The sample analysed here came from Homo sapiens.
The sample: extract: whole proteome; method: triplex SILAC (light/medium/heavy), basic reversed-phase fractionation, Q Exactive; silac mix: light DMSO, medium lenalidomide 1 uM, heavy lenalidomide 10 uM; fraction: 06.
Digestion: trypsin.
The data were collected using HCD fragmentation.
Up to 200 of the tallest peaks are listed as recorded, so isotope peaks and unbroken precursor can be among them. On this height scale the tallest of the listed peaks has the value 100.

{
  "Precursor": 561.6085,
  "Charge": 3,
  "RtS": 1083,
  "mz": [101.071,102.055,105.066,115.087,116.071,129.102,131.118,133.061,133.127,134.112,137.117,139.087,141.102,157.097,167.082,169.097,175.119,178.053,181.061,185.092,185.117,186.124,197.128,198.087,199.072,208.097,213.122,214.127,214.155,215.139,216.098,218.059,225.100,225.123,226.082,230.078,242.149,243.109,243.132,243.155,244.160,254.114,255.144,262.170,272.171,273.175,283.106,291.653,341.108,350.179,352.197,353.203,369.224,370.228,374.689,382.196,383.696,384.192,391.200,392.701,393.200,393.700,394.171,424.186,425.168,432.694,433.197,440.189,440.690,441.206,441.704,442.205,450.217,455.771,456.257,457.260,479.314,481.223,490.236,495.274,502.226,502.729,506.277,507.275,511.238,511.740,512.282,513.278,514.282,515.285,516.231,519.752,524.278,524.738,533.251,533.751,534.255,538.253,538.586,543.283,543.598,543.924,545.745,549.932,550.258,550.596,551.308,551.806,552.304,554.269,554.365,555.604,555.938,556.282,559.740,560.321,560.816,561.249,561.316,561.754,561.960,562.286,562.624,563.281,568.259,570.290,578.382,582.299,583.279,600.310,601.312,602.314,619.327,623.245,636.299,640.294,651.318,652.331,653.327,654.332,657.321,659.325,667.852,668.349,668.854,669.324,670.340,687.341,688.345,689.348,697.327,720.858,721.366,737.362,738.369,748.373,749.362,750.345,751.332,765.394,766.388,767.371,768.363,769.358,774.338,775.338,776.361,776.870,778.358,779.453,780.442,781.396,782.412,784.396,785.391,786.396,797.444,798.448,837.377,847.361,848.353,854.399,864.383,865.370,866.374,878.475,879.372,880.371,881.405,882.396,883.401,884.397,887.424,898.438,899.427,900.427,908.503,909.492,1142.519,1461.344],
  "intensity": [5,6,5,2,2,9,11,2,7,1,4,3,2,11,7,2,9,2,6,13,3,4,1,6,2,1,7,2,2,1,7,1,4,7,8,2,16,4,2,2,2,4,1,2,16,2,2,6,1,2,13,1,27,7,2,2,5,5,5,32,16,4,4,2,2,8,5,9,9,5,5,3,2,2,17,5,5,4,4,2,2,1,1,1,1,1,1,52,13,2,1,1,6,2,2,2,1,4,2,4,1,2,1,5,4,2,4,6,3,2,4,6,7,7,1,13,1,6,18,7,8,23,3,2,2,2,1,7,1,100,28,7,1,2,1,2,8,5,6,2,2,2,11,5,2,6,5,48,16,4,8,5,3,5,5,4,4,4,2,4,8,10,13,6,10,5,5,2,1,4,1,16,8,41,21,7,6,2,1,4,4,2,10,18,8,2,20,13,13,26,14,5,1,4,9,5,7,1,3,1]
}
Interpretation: QNGKLEDNPSSGSPPR
Confidence: confident, 99%
Precursor error: +1.0 ppm | Explained intensity: 54% | Backbone bonds with an ion: 10 of 15 | Taxon: Homo sapiens | Measured neutral mass: 1681.804 Da | Order taken from the database: Q1-N2, G3-D7
Labelled peaks:
  101.071 a1
  102.055 imm. E
  157.097 PS-CO internal
  167.082 PS-H2O internal
  175.119 y1
  185.092 PS internal
  185.117 y3++
  186.124 GK internal
  215.139 LE-CO internal
  225.100 b2-H2O
  225.123 LE-H2O internal
  226.082 b2-NH3
  230.078 DN internal
  243.109 b2
  243.132 LE internal
  255.144 y2-NH3
  272.171 y2
  273.175 y2 iso1
  283.106 b3-NH3
  291.653 y6-H2O++
  352.197 y3-NH3
  353.203 y3-NH3 iso1
  369.224 y3
  370.228 y3 iso1
  383.696 y8-H2O++
  384.192 b7-H2O++
  392.701 y8++
  393.200 y8++ iso1
  393.700 y8++ iso2
  441.206 b8-H2O++
  441.704 b8-NH3++
  442.205 b8-NH3++ iso1
  450.217 b8++
  456.257 y4
  457.260 y4 iso1
  513.278 y5
  514.282 y5 iso1
  515.285 y5 iso2
  524.278 b5-NH3
  533.251 b10-H2O++
  533.751 b10-H2O++ iso1
  534.255 b10-H2O++ iso2
  555.604 precursor-H2O+++
  555.938 precursor-NH3+++
  582.299 y6-H2O
  583.279 y6-NH3
  600.310 y6
  601.312 y6 iso1
  602.314 y6 iso2
  653.327 b6-NH3
  654.332 b6-NH3 iso1
  687.341 y7
  688.345 y7 iso1
  689.348 y7 iso2
  697.327 b14-H2O++
  720.858 y14++
  721.366 y14++ iso1
  766.388 y8-H2O
  767.371 b7-H2O
  784.396 y8
  881.405 b8-H2O
  882.396 b8-NH3
  883.401 b8-NH3 iso1
  884.397 b8-NH3 iso2
  898.438 y9
  899.427 b8
  900.427 b8 iso1